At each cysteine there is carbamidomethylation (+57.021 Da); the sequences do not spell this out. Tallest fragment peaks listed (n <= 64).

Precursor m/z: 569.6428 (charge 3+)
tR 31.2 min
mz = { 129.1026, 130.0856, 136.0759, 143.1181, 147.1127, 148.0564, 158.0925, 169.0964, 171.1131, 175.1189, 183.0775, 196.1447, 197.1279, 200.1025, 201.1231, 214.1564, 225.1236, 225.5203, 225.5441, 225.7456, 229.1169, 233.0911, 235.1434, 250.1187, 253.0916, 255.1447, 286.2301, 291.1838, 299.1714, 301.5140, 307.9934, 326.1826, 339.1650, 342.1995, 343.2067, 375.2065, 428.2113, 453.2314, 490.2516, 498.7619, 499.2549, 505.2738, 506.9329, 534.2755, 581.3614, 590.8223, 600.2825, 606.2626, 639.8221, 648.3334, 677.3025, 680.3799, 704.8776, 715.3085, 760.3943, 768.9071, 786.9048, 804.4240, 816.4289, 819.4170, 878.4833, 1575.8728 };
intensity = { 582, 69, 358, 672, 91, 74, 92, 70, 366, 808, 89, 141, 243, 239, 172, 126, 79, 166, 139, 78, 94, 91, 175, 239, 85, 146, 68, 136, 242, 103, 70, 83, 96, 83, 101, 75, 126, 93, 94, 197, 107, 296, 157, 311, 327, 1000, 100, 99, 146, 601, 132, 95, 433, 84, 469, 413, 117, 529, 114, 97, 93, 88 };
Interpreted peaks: y1 +R (175.1189), y4 +IHR (581.3614), y4++ (291.1838), y7++ +YHD (498.7619), y8++ +A (534.2755), y9++ +L (590.8223), y10++ +D (648.3334), y11++ +I (704.8776), y12++ +Q (768.9071), y13++ +A (804.4240), b2 +VA (171.1131), b3 +Q (299.1714), y1-NH3 (158.0925), y6-NH3 (816.4289), y7-NH3++ (490.2516), y10-NH3++ (639.8221), y12-NH3++ (760.3943), a2 (143.1181), internal-AQ (200.1025), internal-ID-CO (201.1231), internal-ID (229.1169), internal-HD (253.0916), internal-IDL (342.1995), internal-AQID (428.2113), imm. Y (136.0759)
What it could be:
1) VAQIDLAYHDIHRR (confident, 99%)
Elemental formula: C75H119N25O21; Theoretical neutral mass: 1705.9012 Da; Precursor error: +3.1 ppm; Explained intensity: 63%; Backbone bonds with an ion: 9 of 13; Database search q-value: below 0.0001; Organism: Streptomyces peucetius; Order taken from the database: Y8-D10, I11-R13

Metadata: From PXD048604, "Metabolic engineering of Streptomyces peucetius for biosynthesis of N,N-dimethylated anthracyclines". Source species: Streptomyces peucetius subsp. caesius. enzyme=trypsin. Tandem mass spectra were obtained on Q Exactive HF by means of HCD fragmentation.